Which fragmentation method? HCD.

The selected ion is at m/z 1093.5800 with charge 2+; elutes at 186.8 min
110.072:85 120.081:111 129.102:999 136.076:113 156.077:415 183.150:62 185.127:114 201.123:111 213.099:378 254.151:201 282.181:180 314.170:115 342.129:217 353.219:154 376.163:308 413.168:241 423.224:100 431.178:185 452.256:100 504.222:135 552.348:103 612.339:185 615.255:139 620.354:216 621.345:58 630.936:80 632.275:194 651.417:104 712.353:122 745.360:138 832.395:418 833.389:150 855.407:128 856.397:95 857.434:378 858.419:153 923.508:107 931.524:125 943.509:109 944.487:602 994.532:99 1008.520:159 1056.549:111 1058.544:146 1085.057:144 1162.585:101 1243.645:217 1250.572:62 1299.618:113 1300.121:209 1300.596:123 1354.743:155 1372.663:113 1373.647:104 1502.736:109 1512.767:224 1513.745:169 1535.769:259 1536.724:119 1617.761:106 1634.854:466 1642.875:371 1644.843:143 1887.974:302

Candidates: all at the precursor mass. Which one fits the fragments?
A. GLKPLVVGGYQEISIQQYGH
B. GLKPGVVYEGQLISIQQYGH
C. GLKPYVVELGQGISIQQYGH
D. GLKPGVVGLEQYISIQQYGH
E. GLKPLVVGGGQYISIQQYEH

It's B: GLKPGVVYEGQLISIQQYGH. b and y ions matched to peaks: 11 for A, 18 for B, 11 for C, 14 for D and 4 for E.

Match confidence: high
Peaks accounted for: 944.49 [y17++], 832.40 [y7], 156.08 [y1], 213.10 [y2], 376.16 [y3], 1887.97 [y17], 1535.77 [y13], 1243.65 [y11], 254.15 [internal-PGV], 632.28 [y5], 612.34 [b12-H2O++], 282.18 [b3-NH3], 1008.52 [y18++], 353.22 [internal-PGVV], 1058.54 [y9], 1085.06 [p-NH3++], 615.26 [y5-NH3], 745.36 [y6], 504.22 [y4], 136.08 [imm Y], 1372.66 [y12], 201.12 [internal-IS], 1056.55 [y19-NH3++], 943.51 [b9], 1617.76 [y14-NH3], 651.42 [b7], 552.35 [b6], 110.07 [imm H], 621.35 [b12++]